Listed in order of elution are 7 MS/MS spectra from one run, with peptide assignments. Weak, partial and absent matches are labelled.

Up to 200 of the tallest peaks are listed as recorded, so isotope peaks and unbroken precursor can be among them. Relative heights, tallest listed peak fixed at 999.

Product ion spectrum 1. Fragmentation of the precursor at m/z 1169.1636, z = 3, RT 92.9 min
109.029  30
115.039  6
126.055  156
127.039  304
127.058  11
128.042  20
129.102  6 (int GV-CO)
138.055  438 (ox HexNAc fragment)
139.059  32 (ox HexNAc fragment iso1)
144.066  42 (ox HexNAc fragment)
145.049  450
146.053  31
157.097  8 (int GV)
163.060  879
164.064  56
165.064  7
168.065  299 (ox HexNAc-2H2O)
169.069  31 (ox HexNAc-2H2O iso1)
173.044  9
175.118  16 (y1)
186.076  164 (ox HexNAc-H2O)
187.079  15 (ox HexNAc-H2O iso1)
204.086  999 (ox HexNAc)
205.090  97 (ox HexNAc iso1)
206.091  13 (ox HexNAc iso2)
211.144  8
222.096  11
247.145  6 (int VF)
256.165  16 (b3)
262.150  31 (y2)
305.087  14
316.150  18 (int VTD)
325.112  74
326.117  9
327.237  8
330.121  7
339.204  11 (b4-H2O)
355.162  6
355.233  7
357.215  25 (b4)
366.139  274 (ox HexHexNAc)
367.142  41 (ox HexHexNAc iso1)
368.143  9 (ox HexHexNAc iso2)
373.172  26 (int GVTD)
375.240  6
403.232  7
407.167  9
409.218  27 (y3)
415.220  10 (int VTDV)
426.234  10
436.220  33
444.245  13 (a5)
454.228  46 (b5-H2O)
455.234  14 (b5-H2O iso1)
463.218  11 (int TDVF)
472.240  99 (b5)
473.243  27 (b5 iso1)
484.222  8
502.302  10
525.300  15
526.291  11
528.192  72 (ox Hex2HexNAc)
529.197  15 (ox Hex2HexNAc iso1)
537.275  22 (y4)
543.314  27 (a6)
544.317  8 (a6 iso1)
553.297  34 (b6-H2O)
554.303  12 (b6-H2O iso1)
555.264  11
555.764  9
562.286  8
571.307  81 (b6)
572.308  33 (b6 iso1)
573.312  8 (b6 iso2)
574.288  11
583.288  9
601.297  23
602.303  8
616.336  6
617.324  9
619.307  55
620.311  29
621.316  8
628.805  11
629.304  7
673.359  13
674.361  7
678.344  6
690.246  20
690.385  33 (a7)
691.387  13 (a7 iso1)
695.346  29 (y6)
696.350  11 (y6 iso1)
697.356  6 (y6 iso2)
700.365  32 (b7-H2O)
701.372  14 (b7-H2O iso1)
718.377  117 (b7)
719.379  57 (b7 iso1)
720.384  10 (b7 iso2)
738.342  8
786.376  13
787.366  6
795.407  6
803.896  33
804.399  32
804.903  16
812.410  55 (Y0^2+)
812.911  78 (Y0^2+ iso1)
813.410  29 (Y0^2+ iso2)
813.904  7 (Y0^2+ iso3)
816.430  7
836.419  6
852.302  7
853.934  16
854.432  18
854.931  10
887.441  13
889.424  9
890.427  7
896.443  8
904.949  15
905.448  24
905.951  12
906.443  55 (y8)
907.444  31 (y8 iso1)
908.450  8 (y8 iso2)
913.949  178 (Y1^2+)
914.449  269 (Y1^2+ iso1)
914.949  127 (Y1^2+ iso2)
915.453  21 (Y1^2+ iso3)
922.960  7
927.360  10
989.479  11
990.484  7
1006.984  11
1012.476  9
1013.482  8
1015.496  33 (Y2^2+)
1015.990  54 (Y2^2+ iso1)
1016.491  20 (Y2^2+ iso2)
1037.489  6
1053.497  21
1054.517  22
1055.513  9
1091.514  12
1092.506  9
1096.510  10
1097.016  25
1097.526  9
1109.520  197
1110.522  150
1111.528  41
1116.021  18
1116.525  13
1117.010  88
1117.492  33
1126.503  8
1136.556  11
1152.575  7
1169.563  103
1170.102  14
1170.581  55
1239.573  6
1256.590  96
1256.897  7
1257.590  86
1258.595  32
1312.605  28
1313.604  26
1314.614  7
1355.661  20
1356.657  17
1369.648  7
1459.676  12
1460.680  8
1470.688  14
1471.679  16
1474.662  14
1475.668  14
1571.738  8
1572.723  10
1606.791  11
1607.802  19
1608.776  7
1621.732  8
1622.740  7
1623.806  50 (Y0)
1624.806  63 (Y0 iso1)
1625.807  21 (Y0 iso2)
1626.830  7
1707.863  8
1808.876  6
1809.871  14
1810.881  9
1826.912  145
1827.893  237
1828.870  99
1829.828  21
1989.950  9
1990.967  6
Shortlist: {"VGVTDVFPNGTQFSR with an N-glycan of about 1882 Da, composition not settled": "highly likely"}
Precursor neutral mass: 3504.469 Da

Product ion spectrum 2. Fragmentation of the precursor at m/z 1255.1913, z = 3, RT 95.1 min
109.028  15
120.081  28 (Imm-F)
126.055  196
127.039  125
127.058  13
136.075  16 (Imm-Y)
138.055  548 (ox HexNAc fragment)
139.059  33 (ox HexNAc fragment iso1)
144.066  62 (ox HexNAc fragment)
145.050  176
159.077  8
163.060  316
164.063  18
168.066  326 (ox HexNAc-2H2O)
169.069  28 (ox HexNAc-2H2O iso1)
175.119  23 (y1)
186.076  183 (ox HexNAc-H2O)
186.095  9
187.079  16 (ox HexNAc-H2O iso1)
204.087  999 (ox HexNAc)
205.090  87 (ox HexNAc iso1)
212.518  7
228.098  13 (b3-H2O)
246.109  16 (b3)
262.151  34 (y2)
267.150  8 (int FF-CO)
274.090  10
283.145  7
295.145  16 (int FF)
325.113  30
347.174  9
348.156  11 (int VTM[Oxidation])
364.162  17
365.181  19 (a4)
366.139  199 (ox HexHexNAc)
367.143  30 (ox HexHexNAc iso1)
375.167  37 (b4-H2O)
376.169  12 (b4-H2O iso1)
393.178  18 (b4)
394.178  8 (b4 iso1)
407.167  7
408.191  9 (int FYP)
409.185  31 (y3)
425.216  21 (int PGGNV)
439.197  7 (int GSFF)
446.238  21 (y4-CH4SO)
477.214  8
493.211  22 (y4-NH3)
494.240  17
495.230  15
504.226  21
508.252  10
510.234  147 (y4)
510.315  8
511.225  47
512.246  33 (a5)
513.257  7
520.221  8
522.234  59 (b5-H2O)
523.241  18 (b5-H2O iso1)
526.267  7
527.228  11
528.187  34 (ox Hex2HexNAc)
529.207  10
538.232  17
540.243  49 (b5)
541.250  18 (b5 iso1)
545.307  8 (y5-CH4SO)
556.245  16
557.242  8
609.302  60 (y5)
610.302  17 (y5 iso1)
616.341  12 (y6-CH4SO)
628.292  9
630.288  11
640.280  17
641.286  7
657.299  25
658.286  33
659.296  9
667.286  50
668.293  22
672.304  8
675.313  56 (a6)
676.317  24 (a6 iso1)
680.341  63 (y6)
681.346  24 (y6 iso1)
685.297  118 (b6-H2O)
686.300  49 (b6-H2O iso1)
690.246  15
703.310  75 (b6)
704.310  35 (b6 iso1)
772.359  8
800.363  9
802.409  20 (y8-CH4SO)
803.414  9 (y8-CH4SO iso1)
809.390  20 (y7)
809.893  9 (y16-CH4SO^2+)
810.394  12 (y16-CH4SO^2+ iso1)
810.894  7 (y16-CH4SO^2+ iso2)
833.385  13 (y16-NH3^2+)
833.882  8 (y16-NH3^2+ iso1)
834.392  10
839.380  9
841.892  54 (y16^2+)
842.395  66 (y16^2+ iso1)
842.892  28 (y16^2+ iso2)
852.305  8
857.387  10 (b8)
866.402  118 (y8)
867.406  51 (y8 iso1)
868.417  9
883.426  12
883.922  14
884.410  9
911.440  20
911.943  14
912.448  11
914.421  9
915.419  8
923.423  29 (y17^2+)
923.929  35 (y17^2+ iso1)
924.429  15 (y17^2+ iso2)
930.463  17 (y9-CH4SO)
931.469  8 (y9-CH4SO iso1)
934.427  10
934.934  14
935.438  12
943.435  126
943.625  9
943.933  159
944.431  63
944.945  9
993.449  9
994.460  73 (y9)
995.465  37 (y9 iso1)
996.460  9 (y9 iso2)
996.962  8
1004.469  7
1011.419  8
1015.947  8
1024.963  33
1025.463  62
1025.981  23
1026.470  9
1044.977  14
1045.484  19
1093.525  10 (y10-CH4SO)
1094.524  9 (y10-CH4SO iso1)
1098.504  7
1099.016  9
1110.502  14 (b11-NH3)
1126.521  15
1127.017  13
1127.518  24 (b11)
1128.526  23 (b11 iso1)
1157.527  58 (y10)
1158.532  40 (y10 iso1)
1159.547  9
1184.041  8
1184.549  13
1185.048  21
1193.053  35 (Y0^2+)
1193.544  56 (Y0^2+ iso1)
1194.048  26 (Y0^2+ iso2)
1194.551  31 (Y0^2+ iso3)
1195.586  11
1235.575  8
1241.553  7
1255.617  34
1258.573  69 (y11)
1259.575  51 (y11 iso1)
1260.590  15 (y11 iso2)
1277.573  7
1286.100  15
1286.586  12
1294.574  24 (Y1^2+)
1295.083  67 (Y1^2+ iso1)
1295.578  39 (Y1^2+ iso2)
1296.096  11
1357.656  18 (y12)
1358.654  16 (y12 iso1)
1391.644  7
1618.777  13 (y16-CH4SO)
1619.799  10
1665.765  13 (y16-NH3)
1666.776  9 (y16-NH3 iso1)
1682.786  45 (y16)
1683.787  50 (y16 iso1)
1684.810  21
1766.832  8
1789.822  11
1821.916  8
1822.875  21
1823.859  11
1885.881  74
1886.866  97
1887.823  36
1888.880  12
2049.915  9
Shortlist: {"TGSFFYPGGN[Glycan:HexNAc2Hex6]VTYQGEAVTM[Oxidation]SR": "highly likely"}
PTMs: an N-glycan of composition HexNAc2Hex6 on N10 and oxidation on M20; Precursor error: +0.5 ppm; Precursor neutral mass: 3762.552 Da

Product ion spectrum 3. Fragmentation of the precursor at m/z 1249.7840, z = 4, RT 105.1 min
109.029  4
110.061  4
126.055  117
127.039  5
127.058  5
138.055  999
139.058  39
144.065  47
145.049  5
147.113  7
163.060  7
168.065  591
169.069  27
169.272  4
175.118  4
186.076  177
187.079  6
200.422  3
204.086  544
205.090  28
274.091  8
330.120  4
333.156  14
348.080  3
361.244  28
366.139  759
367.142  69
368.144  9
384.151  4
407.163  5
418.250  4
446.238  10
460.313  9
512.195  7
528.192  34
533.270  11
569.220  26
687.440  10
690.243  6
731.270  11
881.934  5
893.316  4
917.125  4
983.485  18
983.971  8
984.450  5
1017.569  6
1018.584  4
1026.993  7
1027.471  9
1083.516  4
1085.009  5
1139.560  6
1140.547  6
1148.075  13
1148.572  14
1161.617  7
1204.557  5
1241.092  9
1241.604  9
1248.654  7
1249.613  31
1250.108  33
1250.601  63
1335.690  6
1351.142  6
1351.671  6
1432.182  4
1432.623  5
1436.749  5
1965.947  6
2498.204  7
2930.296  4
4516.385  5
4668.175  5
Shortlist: none found
Precursor neutral mass: 4995.107 Da

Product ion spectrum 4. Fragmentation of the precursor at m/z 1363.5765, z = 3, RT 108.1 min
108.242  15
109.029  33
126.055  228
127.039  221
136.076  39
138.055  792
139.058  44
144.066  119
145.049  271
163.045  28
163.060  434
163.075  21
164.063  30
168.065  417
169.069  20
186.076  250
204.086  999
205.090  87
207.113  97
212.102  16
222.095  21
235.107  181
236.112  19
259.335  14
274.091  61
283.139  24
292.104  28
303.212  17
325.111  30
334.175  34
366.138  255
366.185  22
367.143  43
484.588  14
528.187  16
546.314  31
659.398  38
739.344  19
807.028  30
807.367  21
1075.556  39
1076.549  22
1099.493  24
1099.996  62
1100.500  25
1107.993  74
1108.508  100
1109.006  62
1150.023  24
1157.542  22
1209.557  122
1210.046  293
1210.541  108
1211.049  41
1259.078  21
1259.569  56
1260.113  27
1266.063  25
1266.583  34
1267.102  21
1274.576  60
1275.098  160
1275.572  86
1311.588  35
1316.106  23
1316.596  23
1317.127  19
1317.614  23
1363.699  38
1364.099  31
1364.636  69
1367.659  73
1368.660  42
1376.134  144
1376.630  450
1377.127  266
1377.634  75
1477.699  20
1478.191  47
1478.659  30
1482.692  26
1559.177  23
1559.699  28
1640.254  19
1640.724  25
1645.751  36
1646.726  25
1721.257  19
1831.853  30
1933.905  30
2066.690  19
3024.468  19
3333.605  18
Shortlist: unassigned
Precursor neutral mass: 4087.708 Da

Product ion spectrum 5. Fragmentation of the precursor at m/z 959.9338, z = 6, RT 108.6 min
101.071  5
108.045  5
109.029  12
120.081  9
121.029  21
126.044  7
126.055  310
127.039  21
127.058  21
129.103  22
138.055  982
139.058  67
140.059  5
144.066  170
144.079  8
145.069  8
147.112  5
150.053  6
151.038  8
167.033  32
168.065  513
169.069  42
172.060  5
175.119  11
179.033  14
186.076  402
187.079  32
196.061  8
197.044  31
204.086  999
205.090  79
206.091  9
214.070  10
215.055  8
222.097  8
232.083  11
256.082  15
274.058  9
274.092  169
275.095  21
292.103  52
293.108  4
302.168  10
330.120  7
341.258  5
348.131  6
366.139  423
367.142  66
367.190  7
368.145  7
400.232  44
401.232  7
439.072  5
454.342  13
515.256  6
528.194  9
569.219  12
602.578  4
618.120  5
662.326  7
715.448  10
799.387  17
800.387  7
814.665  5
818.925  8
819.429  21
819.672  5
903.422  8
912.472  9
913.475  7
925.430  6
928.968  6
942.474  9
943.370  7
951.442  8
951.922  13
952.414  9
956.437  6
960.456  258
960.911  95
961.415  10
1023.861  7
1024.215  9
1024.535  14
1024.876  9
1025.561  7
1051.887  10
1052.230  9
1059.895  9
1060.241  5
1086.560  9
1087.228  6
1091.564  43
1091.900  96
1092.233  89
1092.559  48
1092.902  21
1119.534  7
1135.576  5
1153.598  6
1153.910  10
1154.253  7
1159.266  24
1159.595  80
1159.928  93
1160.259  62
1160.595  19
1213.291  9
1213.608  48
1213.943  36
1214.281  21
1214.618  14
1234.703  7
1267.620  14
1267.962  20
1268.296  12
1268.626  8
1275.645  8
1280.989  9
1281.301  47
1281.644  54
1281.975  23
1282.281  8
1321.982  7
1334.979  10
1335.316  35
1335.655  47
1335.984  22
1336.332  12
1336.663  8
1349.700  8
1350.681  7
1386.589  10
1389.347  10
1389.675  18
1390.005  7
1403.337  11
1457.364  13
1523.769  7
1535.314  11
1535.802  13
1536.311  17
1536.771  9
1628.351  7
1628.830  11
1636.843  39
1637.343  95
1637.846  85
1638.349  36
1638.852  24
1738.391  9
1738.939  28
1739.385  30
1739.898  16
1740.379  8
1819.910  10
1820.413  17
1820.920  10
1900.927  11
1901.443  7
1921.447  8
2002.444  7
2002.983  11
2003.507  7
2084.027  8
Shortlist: unassigned
Precursor neutral mass: 5753.559 Da

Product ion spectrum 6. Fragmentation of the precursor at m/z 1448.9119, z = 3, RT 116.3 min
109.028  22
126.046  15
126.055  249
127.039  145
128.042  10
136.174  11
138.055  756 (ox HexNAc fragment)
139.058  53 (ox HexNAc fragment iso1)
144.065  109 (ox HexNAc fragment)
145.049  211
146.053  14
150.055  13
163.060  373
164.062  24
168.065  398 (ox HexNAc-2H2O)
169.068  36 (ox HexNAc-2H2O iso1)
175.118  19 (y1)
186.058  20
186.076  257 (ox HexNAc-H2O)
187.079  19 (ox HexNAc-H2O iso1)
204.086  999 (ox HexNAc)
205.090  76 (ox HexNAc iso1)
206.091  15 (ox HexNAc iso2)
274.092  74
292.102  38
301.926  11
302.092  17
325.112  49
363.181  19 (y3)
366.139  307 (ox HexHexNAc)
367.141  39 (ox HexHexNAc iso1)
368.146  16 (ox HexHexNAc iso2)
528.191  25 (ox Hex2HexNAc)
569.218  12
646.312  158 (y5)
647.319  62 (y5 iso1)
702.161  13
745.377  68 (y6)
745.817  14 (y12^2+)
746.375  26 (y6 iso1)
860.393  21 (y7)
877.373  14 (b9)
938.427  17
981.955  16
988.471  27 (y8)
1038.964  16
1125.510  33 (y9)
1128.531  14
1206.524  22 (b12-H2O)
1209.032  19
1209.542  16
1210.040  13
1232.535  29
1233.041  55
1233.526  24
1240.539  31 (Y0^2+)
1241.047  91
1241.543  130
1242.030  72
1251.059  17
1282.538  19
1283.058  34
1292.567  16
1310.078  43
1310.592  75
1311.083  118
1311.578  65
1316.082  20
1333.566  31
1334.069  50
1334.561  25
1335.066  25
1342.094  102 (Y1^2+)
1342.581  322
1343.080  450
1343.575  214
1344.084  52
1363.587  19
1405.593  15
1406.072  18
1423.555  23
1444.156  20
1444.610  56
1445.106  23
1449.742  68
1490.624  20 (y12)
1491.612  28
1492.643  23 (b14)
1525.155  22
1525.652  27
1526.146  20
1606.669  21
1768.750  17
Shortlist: {"ASDMNSSALISM[Oxidation]MHQDVPWGMR plus an N-glycan near 1865 Da; its composition is open": "highly likely"}
Precursor neutral mass: 4343.714 Da

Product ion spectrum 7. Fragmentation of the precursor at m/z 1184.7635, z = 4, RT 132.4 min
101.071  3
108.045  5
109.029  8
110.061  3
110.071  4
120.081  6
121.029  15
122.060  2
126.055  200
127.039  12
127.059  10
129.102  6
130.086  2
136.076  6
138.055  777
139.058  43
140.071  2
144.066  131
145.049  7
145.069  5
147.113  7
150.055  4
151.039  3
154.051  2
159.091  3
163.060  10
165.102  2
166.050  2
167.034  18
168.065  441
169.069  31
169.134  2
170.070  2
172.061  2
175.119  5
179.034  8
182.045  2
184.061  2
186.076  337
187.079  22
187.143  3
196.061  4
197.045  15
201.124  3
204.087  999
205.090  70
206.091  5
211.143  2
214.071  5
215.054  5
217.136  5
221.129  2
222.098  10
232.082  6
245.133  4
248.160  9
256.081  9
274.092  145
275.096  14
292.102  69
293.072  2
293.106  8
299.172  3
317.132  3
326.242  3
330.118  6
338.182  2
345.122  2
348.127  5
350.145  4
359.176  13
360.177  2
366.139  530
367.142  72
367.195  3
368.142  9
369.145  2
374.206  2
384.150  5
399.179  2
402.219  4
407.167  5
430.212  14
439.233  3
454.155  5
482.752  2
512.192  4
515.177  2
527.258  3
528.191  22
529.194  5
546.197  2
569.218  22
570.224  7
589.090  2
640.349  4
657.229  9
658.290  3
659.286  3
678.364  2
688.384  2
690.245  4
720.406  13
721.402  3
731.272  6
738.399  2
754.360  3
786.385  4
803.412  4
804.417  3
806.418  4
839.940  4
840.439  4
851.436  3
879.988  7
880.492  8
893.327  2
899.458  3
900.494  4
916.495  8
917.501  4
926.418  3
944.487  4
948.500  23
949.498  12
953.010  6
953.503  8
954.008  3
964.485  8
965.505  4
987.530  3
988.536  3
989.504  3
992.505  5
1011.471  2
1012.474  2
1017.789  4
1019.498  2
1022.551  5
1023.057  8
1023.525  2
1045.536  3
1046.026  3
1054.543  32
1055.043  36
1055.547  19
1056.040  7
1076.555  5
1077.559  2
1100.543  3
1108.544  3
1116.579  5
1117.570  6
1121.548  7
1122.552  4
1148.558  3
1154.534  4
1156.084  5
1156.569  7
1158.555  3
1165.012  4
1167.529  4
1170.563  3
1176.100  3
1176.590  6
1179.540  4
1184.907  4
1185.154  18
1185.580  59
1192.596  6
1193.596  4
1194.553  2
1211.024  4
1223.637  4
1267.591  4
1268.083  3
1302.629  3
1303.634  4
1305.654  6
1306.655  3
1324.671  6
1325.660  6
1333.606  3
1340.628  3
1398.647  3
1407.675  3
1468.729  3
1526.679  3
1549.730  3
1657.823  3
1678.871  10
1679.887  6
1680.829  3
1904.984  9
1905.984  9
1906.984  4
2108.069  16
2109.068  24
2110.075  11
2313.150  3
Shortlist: no reliable match
Precursor neutral mass: 4735.025 Da

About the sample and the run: The sample analysed here came from Mus musculus. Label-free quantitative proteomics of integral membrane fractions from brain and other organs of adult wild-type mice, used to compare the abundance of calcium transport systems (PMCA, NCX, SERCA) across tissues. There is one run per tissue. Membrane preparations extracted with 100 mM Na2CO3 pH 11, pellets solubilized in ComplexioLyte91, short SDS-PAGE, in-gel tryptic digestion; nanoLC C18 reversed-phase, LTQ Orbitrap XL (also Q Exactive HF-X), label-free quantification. Sample details: genotype: wild type; material: intestine; extract: integral membrane fraction (carbonate-extracted); time: adult. The proteins underwent trypsin digestion.